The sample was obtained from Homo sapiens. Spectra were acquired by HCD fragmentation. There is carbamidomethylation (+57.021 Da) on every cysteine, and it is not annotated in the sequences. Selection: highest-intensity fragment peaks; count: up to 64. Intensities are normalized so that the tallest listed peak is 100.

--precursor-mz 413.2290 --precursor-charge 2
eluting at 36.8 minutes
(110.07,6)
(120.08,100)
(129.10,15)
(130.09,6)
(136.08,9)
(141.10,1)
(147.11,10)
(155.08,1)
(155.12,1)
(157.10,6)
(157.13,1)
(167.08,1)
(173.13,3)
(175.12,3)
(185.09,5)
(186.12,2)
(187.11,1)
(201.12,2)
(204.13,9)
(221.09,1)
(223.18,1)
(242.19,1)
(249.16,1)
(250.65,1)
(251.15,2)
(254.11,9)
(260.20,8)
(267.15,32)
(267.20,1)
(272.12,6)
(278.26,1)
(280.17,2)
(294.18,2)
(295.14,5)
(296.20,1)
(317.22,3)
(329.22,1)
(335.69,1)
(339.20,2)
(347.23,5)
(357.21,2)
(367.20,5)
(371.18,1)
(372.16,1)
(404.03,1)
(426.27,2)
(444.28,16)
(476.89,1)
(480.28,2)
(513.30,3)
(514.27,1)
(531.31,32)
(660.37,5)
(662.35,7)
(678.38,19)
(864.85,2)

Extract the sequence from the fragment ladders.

The uncharged mass of the precursor at m/z 413.2290 (2+) is 824.443 Da.

From the C-terminus, the y series, with water plus one proton (19.018) as its origin:
y1 147.11: +128.09 = K
y2 260.20: +113.09 = L/I
y3 347.23: +87.03 = S
y4 444.28: +97.05 = P
y5 531.31: +87.03 = S
y6 678.38: +147.07 = F
Going from the last y ion to the whole peptide (MH+): 147.07 = F

Answer: the peptide is FFSPSLK, with calculated mass 824.443 Da. Telling L from I takes more than these masses.

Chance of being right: 99%
Matched peaks:
120.08 F immonium
129.10 y1-H2O
130.09 y1-NH3
147.11 y1
157.10 int SP-CO
167.08 int SP-H2O
173.13 int SL-CO
185.09 int SP
201.12 int SL
242.19 y2-H2O
254.11 int SPS-H2O
260.20 y2
267.15 a2
272.12 int SPS
295.14 b2
329.22 y3-H2O
347.23 y3
426.27 y4-H2O
444.28 y4
513.30 y5-H2O
531.31 y5
660.37 y6-H2O
678.38 y6